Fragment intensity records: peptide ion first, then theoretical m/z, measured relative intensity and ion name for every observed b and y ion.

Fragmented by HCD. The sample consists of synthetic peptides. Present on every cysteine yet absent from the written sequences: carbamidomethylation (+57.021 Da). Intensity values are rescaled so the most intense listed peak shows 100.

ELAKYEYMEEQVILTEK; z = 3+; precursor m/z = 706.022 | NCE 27
147.113 100 y(1)
243.134 58 b(2)
276.155 39 y(2)
377.203 72 y(3)
490.287 59 y(4)
603.371 98 y(5)
702.440 83 y(6)
830.498 64 y(7)
870.432 25 b(14)^2
897.435 44 b(7)
959.541 78 y(8)
1028.476 34 b(8)
1088.583 41 y(9)

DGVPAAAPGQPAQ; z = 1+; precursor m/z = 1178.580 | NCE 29
147.076 3 y(1)
218.114 3 y(2)
272.124 1 b(3)
315.166 43 y(3)
369.177 1 b(4)
440.214 2 b(5)
443.225 4 y(4)
500.246 1 y(5)
511.251 5 b(6)
582.288 19 b(7)
597.299 100 y(6)
668.336 17 y(7)
679.341 1 b(8)
736.362 1 b(9)
739.373 2 y(8)
810.410 1 y(9)
864.421 10 b(10)
907.463 11 y(10)
961.474 1 b(11)
1006.532 1 y(11)
1032.511 1 b(12)

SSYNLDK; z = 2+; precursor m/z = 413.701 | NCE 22
147.113 6 y(1)
175.071 44 b(2)
262.140 9 y(2)
326.669 10 y(5)^2
338.135 1 b(3)
370.185 7 y(6)^2
375.224 8 y(3)
452.178 2 b(4)
489.267 26 y(4)
565.262 1 b(5)
652.330 100 y(5)
680.289 1 b(6)
739.362 24 y(6)

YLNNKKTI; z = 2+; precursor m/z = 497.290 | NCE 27
233.150 25 y(2)
277.155 40 b(2)
415.758 57 y(7)^2
431.743 30 b(7)^2
633.336 23 b(5)
717.425 100 y(6)
830.509 25 y(7)

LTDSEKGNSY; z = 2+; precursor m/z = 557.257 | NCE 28
182.081 100 y(1)
215.139 35 b(2)
269.113 22 y(2)
330.166 6 b(3)
450.191 5 y(8)^2
466.720 26 b(9)^2
568.273 9 y(5)
697.315 20 y(6)
784.347 51 y(7)
845.400 8 b(8)
899.374 96 y(8)
932.432 32 b(9)
1000.422 65 y(9)

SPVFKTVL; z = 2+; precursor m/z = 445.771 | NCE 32
132.102 79 y(1)
185.092 96 b(2)
231.170 15 y(2)
284.160 31 b(3)
332.218 6 y(3)
402.255 97 y(7)^2
431.229 10 b(4)
460.313 50 y(4)
559.324 8 b(5)
607.381 100 y(5)
660.372 26 b(6)
706.450 45 y(6)
759.440 8 b(7)
803.503 4 y(7)

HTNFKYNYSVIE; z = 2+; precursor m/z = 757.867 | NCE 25
148.060 6 y(1)
239.114 21 b(2)
261.145 46 y(2)
353.157 4 b(3)
360.213 2 y(3)
447.245 4 y(4)
453.217 2 b(7)^2
500.225 11 b(4)
534.749 7 b(8)^2
578.265 21 b(9)^2
627.799 100 b(10)^2
684.341 72 b(11)^2
791.383 6 b(6)
887.415 2 y(7)
905.426 10 b(7)
1015.509 4 y(8)
1068.490 14 b(8)
1155.522 14 b(9)
1162.578 4 y(9)
1254.590 36 b(10)
1276.621 15 y(10)
1377.668 11 y(11)

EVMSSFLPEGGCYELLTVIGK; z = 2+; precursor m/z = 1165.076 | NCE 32
147.113 5 y(1)
204.134 22 y(2)
229.118 36 b(2)
317.218 26 y(3)
360.159 15 b(3)
416.287 12 y(4)
447.191 6 b(4)
517.334 19 y(5)
534.223 7 b(5)
630.419 12 y(6)
681.291 13 b(6)
743.503 9 y(7)
768.392 21 y(14)^2
794.375 5 b(7)
824.934 4 y(15)^2
872.545 5 y(8)
1252.661 6 y(11)
1309.682 18 y(12)
1535.777 100 y(14)
1648.861 11 y(15)

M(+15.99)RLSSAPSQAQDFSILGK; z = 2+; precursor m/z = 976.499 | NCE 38
147.113 32 y(1)
204.134 100 y(2)
304.144 5 b(2)
317.218 68 y(3)
417.228 4 b(3)
430.302 9 y(4)
487.740 7 b(9)^2
504.260 5 b(4)
517.334 10 y(5)
523.258 12 b(10)^2
591.292 10 b(5)
644.801 8 b(12)^2
662.329 76 b(6)
664.403 5 y(6)
759.382 4 b(7)
779.430 4 y(7)
846.414 12 b(8)
974.472 23 b(9)
1045.510 16 b(10)
1173.568 5 b(11)
1288.595 9 b(12)
1522.695 3 b(14)